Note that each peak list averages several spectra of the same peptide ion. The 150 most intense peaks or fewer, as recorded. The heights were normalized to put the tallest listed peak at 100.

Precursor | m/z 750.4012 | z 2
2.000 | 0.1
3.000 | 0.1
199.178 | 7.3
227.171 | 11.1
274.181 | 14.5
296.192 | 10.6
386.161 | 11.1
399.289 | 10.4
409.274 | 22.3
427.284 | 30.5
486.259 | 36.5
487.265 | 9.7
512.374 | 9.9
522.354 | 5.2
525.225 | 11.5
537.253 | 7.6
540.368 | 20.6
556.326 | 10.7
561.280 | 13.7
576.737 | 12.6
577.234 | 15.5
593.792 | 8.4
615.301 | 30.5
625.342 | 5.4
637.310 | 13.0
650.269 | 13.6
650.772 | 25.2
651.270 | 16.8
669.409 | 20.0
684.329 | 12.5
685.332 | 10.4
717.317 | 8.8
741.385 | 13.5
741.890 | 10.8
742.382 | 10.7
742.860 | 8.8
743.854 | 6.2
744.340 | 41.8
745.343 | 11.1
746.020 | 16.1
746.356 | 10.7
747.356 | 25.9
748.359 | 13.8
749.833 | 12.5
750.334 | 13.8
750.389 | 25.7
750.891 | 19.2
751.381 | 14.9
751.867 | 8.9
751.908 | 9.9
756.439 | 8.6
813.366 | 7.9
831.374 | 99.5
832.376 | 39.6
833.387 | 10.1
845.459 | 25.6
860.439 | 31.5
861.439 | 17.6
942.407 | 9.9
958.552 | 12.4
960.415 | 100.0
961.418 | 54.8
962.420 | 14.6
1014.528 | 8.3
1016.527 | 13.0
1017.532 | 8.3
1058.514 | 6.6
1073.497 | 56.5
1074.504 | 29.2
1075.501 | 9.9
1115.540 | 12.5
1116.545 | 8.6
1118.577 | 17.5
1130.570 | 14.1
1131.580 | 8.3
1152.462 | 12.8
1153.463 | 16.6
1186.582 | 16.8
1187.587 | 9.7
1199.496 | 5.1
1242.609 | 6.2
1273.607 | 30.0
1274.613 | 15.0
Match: ILSLLESEEPDVR
Match probability: 99%
PTMs: none
Monoisotopic mass: 1498.7879 Da
Bond coverage: 9 of 12
Explained peaks:
- 274.181: y2 +VR
- 486.259: y4 +PD
- 615.301: y5 +E
- 744.340: y6 +E
- 831.374: y7 +S
- 960.415: y8 +E
- 1073.497: y9 +L
- 537.253: y9(2+)
- 1186.582: y10 +L
- 593.792: y10(2+)
- 1273.607: y11 +S
- 637.310: y11(2+)
- 227.171: b2 +IL
- 427.284: b4 +SL
- 540.368: b5 +L
- 669.409: b6 +E
- 756.439: b7 +S
- 1014.528: b9 +EE
- 813.366: y7-H2O
- 942.407: y8-H2O
- 296.192: b3-H2O
- 409.274: b4-H2O
- 522.354: b5-H2O
- 199.178: a2
- 399.289: a4
- 512.374: a5
- 741.385: parent-H2O(2+)
- 750.389: parent(2+)
- 487.265: y4 isotope
- 741.890: parent-H2O(2+) isotope
- 742.382: parent-H2O(2+) 2nd isotope
- 745.343: y6 isotope
- 746.356: y6 2nd isotope
- 750.891: parent(2+) isotope
- 751.381: parent(2+) 2nd isotope
- 832.376: y7 isotope
- 833.387: y7 2nd isotope
- 961.418: y8 isotope
- 962.420: y8 2nd isotope
- 1074.504: y9 isotope
- 1075.501: y9 2nd isotope
- 1187.587: y10 isotope
- 1274.613: y11 isotope

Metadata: Origin (species): Zea mays. Frag. method: CID.